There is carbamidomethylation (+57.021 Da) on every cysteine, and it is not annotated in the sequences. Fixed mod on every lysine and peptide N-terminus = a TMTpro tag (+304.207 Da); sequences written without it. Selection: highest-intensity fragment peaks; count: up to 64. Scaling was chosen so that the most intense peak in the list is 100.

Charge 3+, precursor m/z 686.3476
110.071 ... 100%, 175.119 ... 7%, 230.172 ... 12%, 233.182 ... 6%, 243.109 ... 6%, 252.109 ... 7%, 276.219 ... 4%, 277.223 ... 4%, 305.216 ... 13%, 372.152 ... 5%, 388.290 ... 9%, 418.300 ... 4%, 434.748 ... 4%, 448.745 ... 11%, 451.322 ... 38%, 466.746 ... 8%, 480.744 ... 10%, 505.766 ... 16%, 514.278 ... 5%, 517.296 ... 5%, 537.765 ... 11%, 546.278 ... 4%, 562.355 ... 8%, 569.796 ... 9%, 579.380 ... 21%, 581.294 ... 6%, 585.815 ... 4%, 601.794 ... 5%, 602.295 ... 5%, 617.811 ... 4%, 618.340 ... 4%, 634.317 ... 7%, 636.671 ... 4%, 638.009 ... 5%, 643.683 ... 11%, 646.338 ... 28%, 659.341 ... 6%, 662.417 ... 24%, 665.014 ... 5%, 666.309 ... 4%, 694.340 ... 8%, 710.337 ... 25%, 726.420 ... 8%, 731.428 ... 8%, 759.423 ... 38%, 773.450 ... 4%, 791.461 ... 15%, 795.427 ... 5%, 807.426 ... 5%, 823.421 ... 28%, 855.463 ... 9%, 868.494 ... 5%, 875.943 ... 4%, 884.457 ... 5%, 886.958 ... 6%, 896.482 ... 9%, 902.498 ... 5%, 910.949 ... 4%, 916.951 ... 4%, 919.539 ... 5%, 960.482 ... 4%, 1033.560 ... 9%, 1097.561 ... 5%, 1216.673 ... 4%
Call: M[Oxidation]EELHNQEM[Oxidation]QK (prob. 0.99)
Modified residues: oxidation on M1 and oxidation on M9 | Precursor error: -0.2 ppm | Bonds covered: 9 of 10 | From protein: Splicing factor, proline- and glutamine-rich (SFPQ, P23246) | Position in protein: 549-559
Fragment matches:
451.322	y1
579.380	y2
726.420	y3
855.463	y4
1097.561	y6
617.811	y7++
581.294	b2
710.337	b3
823.421	b4
960.482	b5
480.744	b5++
537.765	b6++
601.794	b7++
666.309	b8++
562.355	y2-NH3
662.417	y3-CH4SO
791.461	y4-CH4SO
1033.560	y6-CH4SO
585.815	y7-CH4SO++
517.296	b2-CH4SO
646.338	b3-CH4SO
759.423	b4-CH4SO
896.482	b5-CH4SO
795.427	a4
665.014	precursor-CH4SO+++
243.109	int NQ
252.109	int HN
372.152	int NQE
110.071	imm. H
305.216	tag ion
602.295	b7++ 13C

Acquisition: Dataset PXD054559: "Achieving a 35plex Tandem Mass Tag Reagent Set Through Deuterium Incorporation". The sample comes from Homo sapiens. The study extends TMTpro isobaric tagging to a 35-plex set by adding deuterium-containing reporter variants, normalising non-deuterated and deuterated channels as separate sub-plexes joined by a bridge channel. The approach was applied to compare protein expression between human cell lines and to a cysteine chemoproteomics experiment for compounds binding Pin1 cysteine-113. Recorded for this sample: material: cells. The protein sample was treated with trypsin for digestion. The technique used to fragment the peptides was HCD.